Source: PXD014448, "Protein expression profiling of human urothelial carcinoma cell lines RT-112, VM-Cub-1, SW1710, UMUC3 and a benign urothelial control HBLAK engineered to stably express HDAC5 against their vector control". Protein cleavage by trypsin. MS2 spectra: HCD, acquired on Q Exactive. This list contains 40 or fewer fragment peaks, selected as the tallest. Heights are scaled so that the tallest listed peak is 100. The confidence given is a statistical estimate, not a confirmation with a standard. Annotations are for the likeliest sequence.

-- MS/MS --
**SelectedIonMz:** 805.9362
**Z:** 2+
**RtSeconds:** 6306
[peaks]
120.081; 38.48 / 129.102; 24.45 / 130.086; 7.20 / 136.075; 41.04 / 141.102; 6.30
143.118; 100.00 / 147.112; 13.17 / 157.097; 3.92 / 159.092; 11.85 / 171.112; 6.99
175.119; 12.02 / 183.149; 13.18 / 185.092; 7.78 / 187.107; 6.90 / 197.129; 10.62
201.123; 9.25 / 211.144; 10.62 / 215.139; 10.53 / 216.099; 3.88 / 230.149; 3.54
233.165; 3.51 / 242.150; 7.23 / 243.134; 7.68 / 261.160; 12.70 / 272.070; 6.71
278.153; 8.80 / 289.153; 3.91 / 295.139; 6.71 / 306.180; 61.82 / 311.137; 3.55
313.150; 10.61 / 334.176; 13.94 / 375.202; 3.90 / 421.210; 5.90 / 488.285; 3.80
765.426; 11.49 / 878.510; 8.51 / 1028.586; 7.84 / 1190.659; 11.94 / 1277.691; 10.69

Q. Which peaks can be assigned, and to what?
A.
- y1, 147.112
- y2, 278.153
- y7, 765.426
- y8, 878.510
- y11, 1190.659
- y12, 1277.691
- b1, 171.112
- b2, 334.176
- b3, 421.210
- y1-H2O, 129.102
- y1-NH3, 130.086
- a1, 143.118
- a2, 306.180
- internal-SP-CO, 157.097
- internal-SP, 185.092
- internal-SQ, 216.099
- internal-QI, 242.150
- internal-PSQ-H2O, 295.139
- internal-PSQ, 313.150
- internal-GAFV, 375.202
- imm. F, 120.081
- imm. Y, 136.075

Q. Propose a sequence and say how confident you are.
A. [Carbamidomethyl]-LYSPSQIGAFVLMK (prob. 0.90)

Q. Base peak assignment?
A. At m/z 143.118 the ion is a1, which denotes the first residue (L), charge 1+, minus CO.

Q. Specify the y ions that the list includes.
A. y1, y2, y7, y8, y11 and y12.

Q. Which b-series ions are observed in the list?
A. b1, b2 and b3.